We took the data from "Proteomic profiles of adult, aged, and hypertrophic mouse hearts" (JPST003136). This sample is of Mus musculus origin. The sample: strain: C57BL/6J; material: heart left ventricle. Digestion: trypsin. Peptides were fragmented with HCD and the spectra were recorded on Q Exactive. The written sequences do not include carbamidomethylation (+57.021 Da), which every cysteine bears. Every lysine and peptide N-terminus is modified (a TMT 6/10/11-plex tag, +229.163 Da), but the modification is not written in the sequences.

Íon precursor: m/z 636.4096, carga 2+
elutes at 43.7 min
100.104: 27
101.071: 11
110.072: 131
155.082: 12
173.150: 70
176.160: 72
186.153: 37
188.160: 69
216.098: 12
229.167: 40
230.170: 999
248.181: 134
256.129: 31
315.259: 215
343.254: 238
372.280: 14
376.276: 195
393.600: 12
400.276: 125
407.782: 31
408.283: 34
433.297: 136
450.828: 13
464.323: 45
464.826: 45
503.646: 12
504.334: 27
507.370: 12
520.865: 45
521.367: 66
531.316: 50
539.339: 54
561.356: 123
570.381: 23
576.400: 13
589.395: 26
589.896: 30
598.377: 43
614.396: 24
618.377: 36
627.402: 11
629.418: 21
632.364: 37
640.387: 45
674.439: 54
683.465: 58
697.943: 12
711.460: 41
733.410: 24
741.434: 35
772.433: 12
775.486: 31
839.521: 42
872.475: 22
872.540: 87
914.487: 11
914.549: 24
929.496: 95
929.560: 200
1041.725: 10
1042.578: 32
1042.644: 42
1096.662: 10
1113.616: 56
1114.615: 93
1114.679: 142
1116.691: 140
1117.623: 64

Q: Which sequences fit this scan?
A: {"LGPTLQGK": "99%"}

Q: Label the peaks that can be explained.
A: 101.071 (immonium Q) | 230.170 (intact tag) | 256.129 (int GPT) | 315.259 (a(1)) | 343.254 (b(1)) | 372.280 (a(2)) | 376.276 (y(1)) | 400.276 (b(2)) | 433.297 (y(2)) | 561.356 (y(3)) | 570.381 (a(4)) | 598.377 (b(4)) | 627.402 (precursor-H2O^2+) | 674.439 (y(4)) | 683.465 (a(5)) | 711.460 (b(5)) | 775.486 (y(5)) | 839.521 (b(6)) | 872.540 (y(6)) | 929.560 (y(7))

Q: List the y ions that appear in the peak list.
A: y1, y2, y3, y4, y5, y6 and y7.

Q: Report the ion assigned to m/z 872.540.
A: m/z 872.540 is identified as y(6), representing the last 6 residues (PTLQGK), charge 1+.